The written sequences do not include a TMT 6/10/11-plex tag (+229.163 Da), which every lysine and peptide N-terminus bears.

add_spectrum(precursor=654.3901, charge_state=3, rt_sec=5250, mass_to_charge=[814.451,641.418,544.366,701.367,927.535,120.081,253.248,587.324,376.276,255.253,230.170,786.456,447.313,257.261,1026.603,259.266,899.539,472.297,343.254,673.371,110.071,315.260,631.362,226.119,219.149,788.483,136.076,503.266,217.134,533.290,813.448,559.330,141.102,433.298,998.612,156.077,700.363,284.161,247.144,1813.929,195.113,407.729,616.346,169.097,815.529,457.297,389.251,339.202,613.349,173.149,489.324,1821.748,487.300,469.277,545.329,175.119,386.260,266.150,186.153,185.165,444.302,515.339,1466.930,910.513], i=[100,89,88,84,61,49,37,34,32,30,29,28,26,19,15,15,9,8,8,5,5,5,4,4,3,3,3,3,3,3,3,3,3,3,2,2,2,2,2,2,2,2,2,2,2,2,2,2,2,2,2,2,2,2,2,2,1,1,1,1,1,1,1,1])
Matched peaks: y1 376.276 | y2 447.313 | y3 544.366 | y4 641.418 | y5 788.483 | b1 343.254 | b2 472.297 | b3 587.324 | b4 701.367 | b5 814.451 | b6 927.535 | b7 1026.603 | b6-NH3 910.513 | a1 315.260 | a2 444.302 | a3 559.330 | a4 673.371 | a5 786.456 | a6 899.539 | a7 998.612 | internal-PA-CO 141.102 | internal-PA 169.097 | internal-PP 195.113 | internal-VF-CO 219.149 | internal-VF 247.144 | internal-PPA 266.150 | F immonium 120.081 | intact tag 230.170
Top hit: IEDNLLVFFPPAK - near certain, 99%
Modified residues: only the fixed ones; Chemical formula: C89[13C]8H151N17[15N]2O23; Calculated monoisotopic mass: 1960.1439 Da; Intensity explained: 80%; Bond coverage: 12 of 12; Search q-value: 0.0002; Protein: W2 domain-containing protein (KIW84_033421, A0A9D4XVS8); Organism: Pisum sativum; Observed mass: 1960.148 Da

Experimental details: Taxonomy: Lathyrus oleraceus subsp. oleraceus. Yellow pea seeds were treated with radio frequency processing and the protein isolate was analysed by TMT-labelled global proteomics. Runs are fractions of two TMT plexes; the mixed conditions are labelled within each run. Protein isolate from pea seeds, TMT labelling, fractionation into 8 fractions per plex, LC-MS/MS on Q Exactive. Recorded for this sample: material: seed protein isolate. Protease for the digest: trypsin. The instrument in this experiment was Q Exactive.